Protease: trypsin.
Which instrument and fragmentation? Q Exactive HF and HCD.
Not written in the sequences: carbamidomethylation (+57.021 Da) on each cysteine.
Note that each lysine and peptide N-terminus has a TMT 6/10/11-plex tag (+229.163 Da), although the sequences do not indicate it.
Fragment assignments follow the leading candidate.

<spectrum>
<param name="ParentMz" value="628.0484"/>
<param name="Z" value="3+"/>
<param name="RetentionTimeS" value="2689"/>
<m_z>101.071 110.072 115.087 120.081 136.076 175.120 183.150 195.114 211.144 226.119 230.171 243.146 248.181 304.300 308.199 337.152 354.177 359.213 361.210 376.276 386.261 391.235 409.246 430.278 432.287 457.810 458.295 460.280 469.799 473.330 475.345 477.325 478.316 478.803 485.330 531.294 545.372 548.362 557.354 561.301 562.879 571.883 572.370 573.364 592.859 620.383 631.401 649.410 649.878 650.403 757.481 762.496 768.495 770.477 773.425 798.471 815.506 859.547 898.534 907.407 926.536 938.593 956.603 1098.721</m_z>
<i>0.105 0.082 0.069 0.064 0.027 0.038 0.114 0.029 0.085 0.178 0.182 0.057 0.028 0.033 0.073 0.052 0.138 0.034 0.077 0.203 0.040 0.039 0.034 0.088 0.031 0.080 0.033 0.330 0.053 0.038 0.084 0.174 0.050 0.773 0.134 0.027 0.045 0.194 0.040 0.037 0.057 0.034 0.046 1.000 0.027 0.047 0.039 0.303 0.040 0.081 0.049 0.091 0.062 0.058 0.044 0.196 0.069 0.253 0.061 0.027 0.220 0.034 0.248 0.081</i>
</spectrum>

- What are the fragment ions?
  101.07 Q immonium, 183.15 int IP-CO, 195.11 int PP, 211.14 int IP, 226.12 int PQ, 230.17 whole tag, 308.20 int PPL, 354.18 int PQQ, 361.21 b1, 376.28 y1, 409.25 int PPLT, 430.28 y6²⁺, 432.29 a2, 460.28 b2, 469.80 y7-H2O²⁺, 477.33 y2, 478.80 y7²⁺, 545.37 a3, 548.36 y3, 573.36 b3, 631.40 y4-H2O, 649.41 y4, 762.50 y5, 770.48 a5, 798.47 b5, 859.55 y6, 926.54 b6, 938.59 y7-H2O, 956.60 y7

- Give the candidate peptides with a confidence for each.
  MVIPQQPPLTATK
Reliability: almost certain

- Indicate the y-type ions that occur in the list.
  y1, y2, y3, y4, y5, y6 and y7.

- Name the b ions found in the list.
  b1, b2, b3, b5 and b6.

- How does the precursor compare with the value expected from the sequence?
  Against the calculated m/z of 628.0461, the error is +3.7 ppm.

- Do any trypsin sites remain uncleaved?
  Zero missed sites.